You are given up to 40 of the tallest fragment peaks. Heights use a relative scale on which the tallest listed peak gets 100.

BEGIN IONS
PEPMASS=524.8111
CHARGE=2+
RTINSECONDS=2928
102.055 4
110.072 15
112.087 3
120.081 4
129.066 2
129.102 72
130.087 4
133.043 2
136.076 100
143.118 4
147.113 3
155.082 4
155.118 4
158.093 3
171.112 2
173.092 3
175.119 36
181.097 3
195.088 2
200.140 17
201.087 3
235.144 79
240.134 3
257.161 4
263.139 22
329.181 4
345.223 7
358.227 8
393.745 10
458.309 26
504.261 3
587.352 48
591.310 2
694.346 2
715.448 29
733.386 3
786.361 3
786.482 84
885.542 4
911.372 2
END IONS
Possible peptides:
  YVAKELAVR (prob. 0.99)
Modifications: none
Chemical formula: C48H81N13O13
Theoretical neutral mass: 1047.6077 Da
Precursor mass error: -0.0 ppm
Explained intensity: 78%
Backbone bonds with an ion: 7 of 8
Protein match: Delta(14)-sterol reductase LBR (LBR, Q14739)
Location: 187-195
Stretches of unproven order: A7-V8
Peak labels: immonium E at 102.06; immonium R-NH3 at 112.09; immonium Y at 136.08; int(VA-CO) at 143.12; y(1)-NH3 at 158.09; int(VA) at 171.11; y(1) at 175.12; int(AK) at 200.14; a(2) at 235.14; y(2)-NH3 at 257.16; b(2) at 263.14; int(AKE) at 329.18; y(3) at 345.22; y(6)^2 at 358.23; y(7)^2 at 393.75; y(4) at 458.31; y(5) at 587.35; b(5) at 591.31; y(6) at 715.45; y(7) at 786.48; y(8) at 885.54

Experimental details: Source organism: Homo sapiens. Conditions of this sample: material: peripheral blood mononuclear cells; treatment: untreated control; extract: nuclear proteins; method: Q Exactive LC-MS/MS. The digest was prepared with trypsin. Precursor fragmentation: HCD.